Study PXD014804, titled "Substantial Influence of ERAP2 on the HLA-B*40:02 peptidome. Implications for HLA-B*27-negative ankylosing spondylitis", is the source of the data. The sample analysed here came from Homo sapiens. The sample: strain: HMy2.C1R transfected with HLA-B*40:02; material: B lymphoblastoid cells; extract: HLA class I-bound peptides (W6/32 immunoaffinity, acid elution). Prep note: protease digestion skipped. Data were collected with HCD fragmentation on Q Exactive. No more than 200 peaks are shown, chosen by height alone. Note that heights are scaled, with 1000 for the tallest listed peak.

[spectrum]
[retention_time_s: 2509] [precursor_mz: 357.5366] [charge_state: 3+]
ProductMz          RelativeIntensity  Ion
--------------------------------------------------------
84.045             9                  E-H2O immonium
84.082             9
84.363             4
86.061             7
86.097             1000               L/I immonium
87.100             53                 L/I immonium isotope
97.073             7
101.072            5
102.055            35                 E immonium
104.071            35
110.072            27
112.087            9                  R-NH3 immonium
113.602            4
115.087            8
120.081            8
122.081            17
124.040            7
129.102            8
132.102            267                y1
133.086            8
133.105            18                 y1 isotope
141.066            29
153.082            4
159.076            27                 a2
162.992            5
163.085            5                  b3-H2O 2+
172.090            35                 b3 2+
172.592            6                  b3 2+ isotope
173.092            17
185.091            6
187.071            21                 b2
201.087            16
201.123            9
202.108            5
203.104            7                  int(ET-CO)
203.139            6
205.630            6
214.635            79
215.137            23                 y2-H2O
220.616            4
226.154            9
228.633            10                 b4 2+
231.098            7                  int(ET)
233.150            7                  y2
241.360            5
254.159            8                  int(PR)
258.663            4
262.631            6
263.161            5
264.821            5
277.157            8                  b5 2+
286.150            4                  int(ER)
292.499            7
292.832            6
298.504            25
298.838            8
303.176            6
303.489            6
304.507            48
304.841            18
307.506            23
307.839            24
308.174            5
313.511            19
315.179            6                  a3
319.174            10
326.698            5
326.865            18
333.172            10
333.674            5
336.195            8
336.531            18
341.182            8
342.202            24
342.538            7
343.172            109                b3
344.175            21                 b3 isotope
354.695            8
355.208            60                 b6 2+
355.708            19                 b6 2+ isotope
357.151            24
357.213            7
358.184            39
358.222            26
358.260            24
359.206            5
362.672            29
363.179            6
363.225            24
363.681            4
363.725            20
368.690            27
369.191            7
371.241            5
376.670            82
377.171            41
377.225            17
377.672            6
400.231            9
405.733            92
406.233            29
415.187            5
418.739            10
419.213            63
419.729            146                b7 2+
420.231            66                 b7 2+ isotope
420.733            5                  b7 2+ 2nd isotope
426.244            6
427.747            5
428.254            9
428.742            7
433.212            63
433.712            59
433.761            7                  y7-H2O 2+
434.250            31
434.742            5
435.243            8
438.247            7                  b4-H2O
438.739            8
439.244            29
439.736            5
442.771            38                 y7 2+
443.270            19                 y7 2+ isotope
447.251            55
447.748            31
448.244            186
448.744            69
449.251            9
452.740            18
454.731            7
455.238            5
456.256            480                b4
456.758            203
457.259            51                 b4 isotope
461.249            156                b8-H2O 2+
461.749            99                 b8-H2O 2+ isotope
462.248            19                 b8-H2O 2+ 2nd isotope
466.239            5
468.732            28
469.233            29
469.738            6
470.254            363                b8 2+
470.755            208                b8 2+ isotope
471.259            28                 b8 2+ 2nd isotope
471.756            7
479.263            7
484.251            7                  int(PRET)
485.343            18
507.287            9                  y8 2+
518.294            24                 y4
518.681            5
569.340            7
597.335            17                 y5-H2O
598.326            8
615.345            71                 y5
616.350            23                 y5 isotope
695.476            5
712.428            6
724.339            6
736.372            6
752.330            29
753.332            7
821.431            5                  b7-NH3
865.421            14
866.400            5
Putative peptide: GERLPRETL (confidence 0.99)
Calculated monoisotopic mass: 1069.5880 Da
Error: -0.0 ppm
Backbone bonds with an ion: 8 of 8
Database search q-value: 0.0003
Protein match: Trafficking protein particle complex subunit 6A (TRAPPC6A, O75865)
Neutral mass: 1069.588 Da
Stretches of unproven order: none